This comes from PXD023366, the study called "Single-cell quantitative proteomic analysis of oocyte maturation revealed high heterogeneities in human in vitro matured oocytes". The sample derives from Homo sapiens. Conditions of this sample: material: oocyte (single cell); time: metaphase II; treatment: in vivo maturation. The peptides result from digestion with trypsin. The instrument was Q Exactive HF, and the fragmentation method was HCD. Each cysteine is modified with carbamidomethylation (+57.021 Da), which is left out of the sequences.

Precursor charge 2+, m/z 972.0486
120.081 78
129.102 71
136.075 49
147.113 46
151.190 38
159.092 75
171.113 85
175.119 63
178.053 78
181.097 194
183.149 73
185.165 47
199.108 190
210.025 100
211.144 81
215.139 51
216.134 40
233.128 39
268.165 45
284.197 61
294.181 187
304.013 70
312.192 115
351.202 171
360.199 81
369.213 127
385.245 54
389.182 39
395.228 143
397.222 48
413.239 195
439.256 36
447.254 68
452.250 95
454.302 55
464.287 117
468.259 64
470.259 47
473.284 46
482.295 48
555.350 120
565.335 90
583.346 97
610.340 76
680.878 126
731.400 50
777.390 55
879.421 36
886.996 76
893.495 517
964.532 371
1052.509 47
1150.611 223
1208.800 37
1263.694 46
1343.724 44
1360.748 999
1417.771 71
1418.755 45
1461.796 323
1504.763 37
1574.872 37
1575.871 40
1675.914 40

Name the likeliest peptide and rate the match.
1. GLPTITPLWAPSVHIGQR - confident

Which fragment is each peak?
159.092 (immonium W), 171.113 (b2), 175.119 (y1), 181.097 (PT-H2O internal), 183.149 (LP-CO internal), 199.108 (PT internal), 211.144 (LP internal), 215.139 (TI internal), 268.165 (b3), 294.181 (LPT-H2O internal), 312.192 (LPT internal), 351.202 (b4-H2O), 360.199 (y3), 369.213 (b4), 397.222 (PLW internal), 413.239 (PTIT internal), 454.302 (a5), 464.287 (b5-H2O), 468.259 (PLWA internal), 473.284 (y4), 482.295 (b5), 555.350 (a6), 565.335 (b6-H2O), 583.346 (b6), 610.340 (y5), 680.878 (y12++), 731.400 (y13++), 886.996 (y16++), 893.495 (y8), 964.532 (y9), 1150.611 (y10), 1263.694 (y11), 1343.724 (y12-NH3), 1360.748 (y12), 1461.796 (y13), 1574.872 (y14), 1575.871 (y14 13C), 1675.914 (y15)